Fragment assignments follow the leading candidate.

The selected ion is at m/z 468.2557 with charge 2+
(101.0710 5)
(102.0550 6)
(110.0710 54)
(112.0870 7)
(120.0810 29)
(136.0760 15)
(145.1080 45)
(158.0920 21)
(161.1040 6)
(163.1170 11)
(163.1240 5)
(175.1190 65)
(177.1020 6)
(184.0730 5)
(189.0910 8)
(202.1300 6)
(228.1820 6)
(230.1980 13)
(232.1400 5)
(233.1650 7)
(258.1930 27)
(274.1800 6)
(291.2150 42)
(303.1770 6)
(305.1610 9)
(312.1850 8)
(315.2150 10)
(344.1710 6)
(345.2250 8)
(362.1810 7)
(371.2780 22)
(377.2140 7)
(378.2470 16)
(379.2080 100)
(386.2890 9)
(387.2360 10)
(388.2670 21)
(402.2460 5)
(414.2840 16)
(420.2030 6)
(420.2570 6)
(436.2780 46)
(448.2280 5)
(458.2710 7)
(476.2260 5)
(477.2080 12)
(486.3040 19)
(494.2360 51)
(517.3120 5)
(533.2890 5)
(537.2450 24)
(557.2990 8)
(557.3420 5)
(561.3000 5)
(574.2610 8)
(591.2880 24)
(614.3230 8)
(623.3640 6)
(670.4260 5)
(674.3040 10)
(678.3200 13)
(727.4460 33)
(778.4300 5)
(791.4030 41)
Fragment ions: y1 +R = 175.1190, y3 +GF = 379.2080, y4 +D = 494.2360, y5 +P = 591.2880, y6 +S = 678.3200, b1 +(itraq4)-L = 258.1930, b2 +S = 345.2250, b4 +PD = 557.2990, b5 +G = 614.3230, y1-NH3 = 158.0920, y2-NH3 = 305.1610, y3-NH3 = 362.1810, y4-H2O = 476.2260, y4-NH3 = 477.2080, y5-NH3 = 574.2610, a1 = 230.1980, a3 = 414.2840, imm(R-NH3) = 112.0870, imm(F) = 120.0810, cleaved tag = 145.1080
Peptide: (itraq4)-LSPDGFR
Assignment confidence: 99%
Could also be: none close
Modifications: an iTRAQ 4-plex tag on the N-terminus
Error: -2.7 ppm
Bonds covered: 6 of 6
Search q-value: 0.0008
Source protein: Epididymal protein 13 (Eddm13, E9Q7F5)
Taxon: Mus musculus
Precursor neutral mass: 934.497 Da

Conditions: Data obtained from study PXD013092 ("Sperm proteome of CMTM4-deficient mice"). The specimen is from Mus musculus. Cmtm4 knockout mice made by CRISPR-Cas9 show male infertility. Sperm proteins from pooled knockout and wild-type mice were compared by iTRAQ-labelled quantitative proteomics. Conditions of this sample: material: sperm; itraq mix: Cmtm4 knockout and wild type. Cleaved with trypsin. The data come from Q Exactive.